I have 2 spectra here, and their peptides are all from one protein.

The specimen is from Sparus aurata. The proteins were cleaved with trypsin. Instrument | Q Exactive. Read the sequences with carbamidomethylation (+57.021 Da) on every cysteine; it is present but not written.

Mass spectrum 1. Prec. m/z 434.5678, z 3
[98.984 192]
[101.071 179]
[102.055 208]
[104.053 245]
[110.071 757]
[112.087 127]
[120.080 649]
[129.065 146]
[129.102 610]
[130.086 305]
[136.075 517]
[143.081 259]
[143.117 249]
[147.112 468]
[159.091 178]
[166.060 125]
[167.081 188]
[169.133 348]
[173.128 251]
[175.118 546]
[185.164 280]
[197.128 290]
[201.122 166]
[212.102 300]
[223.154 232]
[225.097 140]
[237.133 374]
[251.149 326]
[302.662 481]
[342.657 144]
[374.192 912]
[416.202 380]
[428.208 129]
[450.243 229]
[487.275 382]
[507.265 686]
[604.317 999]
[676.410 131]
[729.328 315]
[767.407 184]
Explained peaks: imm. Q 101.071; imm. H 110.071; imm. R-NH3 112.087; imm. F 120.080; y1 175.118; internal PN 212.102; internal HI-CO 223.154; b2 237.133; internal HI 251.149; y5 2+ 302.662; b3 374.192; y3 450.243; b4 487.275; y4 507.265; y5 604.317
Best hit: VHHIPNPGFQR 99%

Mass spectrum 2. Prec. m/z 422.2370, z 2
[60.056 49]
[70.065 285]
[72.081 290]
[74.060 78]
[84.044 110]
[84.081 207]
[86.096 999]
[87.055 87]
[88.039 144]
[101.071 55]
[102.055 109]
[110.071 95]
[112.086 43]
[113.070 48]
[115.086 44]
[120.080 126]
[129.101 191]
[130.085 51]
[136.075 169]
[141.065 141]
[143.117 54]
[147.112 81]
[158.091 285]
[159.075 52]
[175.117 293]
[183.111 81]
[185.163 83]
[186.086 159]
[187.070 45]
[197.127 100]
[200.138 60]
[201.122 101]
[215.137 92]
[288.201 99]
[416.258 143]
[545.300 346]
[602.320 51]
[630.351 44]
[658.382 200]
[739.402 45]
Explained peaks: imm. E-H2O 84.044; imm. L/I 86.096; a1 87.055; imm. Q 101.071; imm. E 102.055; imm. R-NH3 112.086; a2 158.091; y1 175.117; b2 186.086; y2 288.201; y3 416.258; y4 545.300; y5 658.382
Best hit: NAIEQLR 99%

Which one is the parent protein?
X-ray repair cross-complementing protein 5 (XRCC5, A0A671Z2U5).

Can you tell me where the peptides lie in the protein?
NAIEQLR (230-236), VHHIPNPGFQR (479-489).

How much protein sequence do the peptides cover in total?
18 of 740 amino acid residues (2%).